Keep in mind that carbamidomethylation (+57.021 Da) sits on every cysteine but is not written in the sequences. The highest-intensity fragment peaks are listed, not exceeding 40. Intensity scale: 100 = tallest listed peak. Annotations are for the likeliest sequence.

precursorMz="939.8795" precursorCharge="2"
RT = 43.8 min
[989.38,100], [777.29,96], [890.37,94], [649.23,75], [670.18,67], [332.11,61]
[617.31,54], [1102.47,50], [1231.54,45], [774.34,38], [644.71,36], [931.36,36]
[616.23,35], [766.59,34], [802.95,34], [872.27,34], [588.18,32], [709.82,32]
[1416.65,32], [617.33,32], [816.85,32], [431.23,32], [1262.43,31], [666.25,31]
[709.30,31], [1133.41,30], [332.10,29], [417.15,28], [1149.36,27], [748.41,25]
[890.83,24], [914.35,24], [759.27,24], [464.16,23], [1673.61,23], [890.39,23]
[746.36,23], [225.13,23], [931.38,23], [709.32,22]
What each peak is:
ion	m/z
y3 +QQR	431.23
y4 +W	617.31
y5 +E	746.36
y6 +Y(ph)	989.38
y7 +L	1102.47
y10++ +MWQ	774.34
b3 +DDT	332.11
b5 +MW	649.23
b6 +Q	777.29
b7 +L	890.37
b8 +Y(ph)	1133.41
b9 +E	1262.43
b6-H2O	759.27
precursor-NH3++	931.36
Likeliest peptide: DDTMWQLY(ph)EWQQR, probability 0.99
Mass error: +0.0 ppm; Bonds covered: 7 of 12; Precursor neutral mass: 1877.744 Da; Stretches of unproven order: D1-T3, M4-W5, Q11-R13

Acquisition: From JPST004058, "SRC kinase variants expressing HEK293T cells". The sample comes from Homo sapiens. Sample conditions: strain: HEK293T; material: cell lysate; extract: TiO2 phosphopeptide enrichment. Proteins were subjected to digestion with trypsin.